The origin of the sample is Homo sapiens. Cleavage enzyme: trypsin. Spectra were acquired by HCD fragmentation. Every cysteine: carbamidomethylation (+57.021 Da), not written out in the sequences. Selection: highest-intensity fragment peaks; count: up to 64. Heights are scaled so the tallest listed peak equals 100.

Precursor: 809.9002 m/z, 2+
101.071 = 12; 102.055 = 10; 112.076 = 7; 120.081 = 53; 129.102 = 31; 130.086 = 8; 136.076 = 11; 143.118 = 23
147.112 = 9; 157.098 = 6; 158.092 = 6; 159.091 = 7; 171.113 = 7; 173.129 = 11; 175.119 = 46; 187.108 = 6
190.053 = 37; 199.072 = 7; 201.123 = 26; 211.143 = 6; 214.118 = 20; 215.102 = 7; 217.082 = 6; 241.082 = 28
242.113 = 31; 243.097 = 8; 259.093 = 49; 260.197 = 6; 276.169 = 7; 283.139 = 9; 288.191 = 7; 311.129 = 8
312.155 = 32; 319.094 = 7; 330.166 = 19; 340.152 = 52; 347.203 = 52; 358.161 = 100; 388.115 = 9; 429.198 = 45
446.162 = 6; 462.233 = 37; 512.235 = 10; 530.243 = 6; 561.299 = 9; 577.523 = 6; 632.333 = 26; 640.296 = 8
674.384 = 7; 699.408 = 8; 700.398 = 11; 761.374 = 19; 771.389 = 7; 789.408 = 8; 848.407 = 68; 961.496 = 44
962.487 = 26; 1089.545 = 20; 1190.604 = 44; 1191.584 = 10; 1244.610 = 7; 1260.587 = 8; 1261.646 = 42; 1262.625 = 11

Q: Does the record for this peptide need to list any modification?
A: Yes, the peptide carries acetylation on the N-terminus.

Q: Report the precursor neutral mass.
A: Neutral mass: 1617.786 Da; formula: (m/z − 1.00728) × 2.

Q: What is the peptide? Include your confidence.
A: [Acetyl]-DTVATQLSEAVDATR
Assignment confidence: 0.99

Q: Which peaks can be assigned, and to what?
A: 101.07 = immonium Q, 102.06 = immonium E, 143.12 = VA-28 internal, 158.09 = y1-17, 171.11 = VA internal, 173.13 = TV-28 internal, 175.12 = y1, 187.11 = VD-28 internal, 199.07 = SE-18 internal, 201.12 = TV internal, 215.10 = VD internal, 217.08 = SE internal, 241.08 = b2-18, 259.09 = b2, 276.17 = y2, 330.17 = a3, 340.15 = b3-18, 347.20 = y3, 358.16 = b3, 429.20 = b4, 462.23 = y4, 512.24 = b5-18, 530.24 = b5, 561.30 = y5, 632.33 = y6, 640.30 = b6-18, 761.37 = y7, 771.39 = b7, 848.41 = y8, 961.50 = y9, 1089.55 = y10, 1190.60 = y11, 1244.61 = y12-17, 1261.65 = y12

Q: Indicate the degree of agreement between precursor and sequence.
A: The mass error is +0.8 ppm, as the calculated m/z is 809.8996.

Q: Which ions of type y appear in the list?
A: y1, y2, y3, y4, y5, y6, y7, y8, y9, y10, y11 and y12.

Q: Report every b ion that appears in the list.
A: b2, b3, b4, b5 and b7.

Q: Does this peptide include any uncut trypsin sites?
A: Zero missed sites.